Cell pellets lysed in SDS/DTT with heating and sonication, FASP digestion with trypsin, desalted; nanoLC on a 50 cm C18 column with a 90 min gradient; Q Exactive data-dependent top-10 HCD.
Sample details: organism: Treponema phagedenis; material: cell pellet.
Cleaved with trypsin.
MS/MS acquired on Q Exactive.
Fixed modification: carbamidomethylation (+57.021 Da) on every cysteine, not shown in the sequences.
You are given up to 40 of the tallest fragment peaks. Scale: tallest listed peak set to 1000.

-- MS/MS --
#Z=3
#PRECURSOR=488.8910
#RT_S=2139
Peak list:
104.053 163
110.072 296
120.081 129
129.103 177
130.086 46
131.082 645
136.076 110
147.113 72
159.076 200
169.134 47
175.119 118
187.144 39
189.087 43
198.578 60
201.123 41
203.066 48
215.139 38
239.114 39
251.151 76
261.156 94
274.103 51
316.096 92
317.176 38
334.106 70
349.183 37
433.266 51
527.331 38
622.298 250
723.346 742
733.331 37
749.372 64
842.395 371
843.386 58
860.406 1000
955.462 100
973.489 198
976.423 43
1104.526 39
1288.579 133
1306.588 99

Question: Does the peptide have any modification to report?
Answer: No, nothing to report.

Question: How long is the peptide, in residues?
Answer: The peptide is 13 residues long.

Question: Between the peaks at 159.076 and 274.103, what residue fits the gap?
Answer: It works out to 115.027, which fits aspartate (D) (residue mass 115.027).

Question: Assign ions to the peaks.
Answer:
ion	m/z
y1	175.119
y3	349.183
y5	622.298
y6	723.346
y7	860.406
y8	973.489
y9	1104.526
y11	1306.588
b2	159.076
b3	274.103
y7-H2O	842.395
y7-NH3	843.386
y11-H2O	1288.579
a2	131.082
internal-LS	201.123
internal-DS	203.066
internal-HT	239.114
internal-LH	251.151
internal-DSM-H2O	316.096
internal-DSM	334.106
Imm-M	104.053
Imm-H	110.072

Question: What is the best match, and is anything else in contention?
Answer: SADSMLHTCLSSR, probability 0.99

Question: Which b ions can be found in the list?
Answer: b2 and b3.

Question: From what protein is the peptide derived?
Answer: Ribosomal RNA small subunit methyltransferase E (FUT82_16505, A0A0B7GXN5, Treponema phagedenis), residues 180 to 192.